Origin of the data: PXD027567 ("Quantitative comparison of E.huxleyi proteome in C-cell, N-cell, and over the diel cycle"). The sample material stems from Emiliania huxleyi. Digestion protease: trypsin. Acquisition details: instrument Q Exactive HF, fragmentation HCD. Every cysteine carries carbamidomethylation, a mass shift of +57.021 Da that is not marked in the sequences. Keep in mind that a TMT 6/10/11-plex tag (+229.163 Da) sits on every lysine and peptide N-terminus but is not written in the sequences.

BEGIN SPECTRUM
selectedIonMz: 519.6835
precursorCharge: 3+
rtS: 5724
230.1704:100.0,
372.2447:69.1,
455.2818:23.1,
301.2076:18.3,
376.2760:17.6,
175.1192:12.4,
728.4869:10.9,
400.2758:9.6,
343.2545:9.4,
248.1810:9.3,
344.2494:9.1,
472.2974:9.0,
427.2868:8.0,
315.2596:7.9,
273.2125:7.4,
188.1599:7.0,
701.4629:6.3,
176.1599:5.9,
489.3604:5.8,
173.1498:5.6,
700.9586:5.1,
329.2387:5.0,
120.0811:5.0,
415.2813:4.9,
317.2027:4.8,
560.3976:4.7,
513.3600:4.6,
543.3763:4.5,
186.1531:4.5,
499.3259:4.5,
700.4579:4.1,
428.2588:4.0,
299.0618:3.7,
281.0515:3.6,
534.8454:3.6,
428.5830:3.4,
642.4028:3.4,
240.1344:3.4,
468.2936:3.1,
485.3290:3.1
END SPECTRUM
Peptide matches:
- IEKPAALK: firm, 99%
Modified residues: only the fixed ones | Molecular formula: C64[13C]12H132N13[15N]3O17 | Error: +1.1 ppm | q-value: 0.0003 | Neutral mass: 1556.029 Da | Residues whose order the peaks leave open: P4-A5
Assigned peaks: 230.1704 = cleaved tag, 315.2596 = a1, 343.2545 = b1, 376.2760 = y1, 415.2813 = b3++, 472.2974 = b2, 489.3604 = y2, 499.3259 = b5++, 534.8454 = b6++, 543.3763 = y6++, 560.3976 = y3, 728.4869 = y5